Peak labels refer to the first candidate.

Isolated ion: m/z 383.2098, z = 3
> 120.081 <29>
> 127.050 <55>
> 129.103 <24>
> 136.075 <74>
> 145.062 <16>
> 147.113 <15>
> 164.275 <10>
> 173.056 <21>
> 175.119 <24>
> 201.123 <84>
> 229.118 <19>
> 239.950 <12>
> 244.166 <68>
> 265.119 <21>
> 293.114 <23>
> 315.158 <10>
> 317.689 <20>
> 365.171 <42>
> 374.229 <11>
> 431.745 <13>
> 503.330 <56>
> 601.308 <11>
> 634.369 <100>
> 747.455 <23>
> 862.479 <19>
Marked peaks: 175.119 -> y1, 503.330 -> y4, 634.369 -> y5, 317.689 -> y5^2+, 747.455 -> y6, 374.229 -> y6^2+, 862.479 -> y7, 431.745 -> y7^2+, 173.056 -> b2, 145.062 -> a2
Putative peptide: GDIDIMSLKR 99%
Modifications: none
Monoisotopic mass: 1146.6067 Da
Precursor error: +0.8 ppm
Intensity explained: 38%
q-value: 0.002
Observed mass: 1146.608 Da
Peptide ends: one end was not made by the enzyme
Order taken from the database: G1-D2, S7-K9

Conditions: Sample: Mus musculus. For digestion, trypsin was used. These are HCD spectra acquired on Orbitrap Exploris 480.